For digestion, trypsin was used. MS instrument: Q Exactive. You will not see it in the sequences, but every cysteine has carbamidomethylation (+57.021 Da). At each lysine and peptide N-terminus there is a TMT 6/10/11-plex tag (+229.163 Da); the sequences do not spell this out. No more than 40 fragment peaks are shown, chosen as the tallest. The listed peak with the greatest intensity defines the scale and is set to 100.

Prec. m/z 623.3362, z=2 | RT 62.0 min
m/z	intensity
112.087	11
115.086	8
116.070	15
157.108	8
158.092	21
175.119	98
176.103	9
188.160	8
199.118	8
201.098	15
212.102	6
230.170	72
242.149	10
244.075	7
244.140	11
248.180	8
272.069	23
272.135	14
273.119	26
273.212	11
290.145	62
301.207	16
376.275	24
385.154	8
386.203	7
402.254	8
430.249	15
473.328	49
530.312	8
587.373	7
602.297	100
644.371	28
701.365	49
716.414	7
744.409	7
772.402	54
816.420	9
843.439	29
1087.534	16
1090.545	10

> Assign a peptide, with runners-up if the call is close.
1. AEGDVAALN[+0.9840]R - 99%

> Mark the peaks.
112.087	immonium R-17
157.108	y1-18
158.092	y1-17
175.119	y1
230.170	intact tag
242.149	VAA internal
272.135	y2-18
273.119	y2-17
273.212	a1
290.145	y2
301.207	b1
386.203	y3-17
402.254	a2
430.249	b2
602.297	b4
644.371	y6
701.365	b5
744.409	a6
772.402	b6
816.420	y8
843.439	b7

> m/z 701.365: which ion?
The peak at m/z 701.365 is assigned to b5, which represents the first 5 residues (AEGDV), charge 1+.

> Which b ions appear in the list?
b1, b2, b4, b5, b6 and b7.

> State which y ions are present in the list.
y1, y2, y6 and y8.